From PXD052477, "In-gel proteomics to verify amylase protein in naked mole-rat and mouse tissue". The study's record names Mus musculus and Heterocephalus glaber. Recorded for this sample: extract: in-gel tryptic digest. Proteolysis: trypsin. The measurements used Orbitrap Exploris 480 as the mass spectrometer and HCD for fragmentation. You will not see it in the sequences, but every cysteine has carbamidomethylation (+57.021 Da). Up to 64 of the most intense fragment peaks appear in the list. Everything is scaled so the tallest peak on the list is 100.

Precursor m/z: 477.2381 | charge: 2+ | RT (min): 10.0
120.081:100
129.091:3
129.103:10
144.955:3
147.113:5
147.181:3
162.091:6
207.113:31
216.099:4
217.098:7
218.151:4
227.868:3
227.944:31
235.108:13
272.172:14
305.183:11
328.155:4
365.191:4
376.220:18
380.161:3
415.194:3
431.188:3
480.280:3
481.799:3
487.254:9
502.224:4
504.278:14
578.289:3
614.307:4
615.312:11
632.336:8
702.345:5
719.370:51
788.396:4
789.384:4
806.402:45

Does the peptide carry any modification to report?
No.

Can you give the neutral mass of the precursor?
952.462 Da, from (m/z − 1.00728) × 2.

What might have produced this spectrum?
FSSQQASAK
Assignment confidence: 0.99

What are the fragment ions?
imm(F) 120.081 | y(1)-H2O+ 129.103 | y(1)+ 147.113 | a(2)+ 207.113 | internal SQ 216.099 | b(2)-H2O+ 217.098 | y(2)+ 218.151 | b(2)+ 235.108 | y(3)+ 305.183 | y(4)+ 376.220 | internal SQQA 415.194 | internal SSQQ 431.188 | y(5)-NH3+ 487.254 | y(5)+ 504.278 | y(6)-NH3+ 615.312 | y(6)+ 632.336 | y(7)-NH3+ 702.345 | y(7)+ 719.370 | y(8)-H2O+ 788.396 | y(8)+ 806.402

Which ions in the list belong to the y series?
y1, y2, y3, y4, y5, y6, y7 and y8.

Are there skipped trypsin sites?
It has none.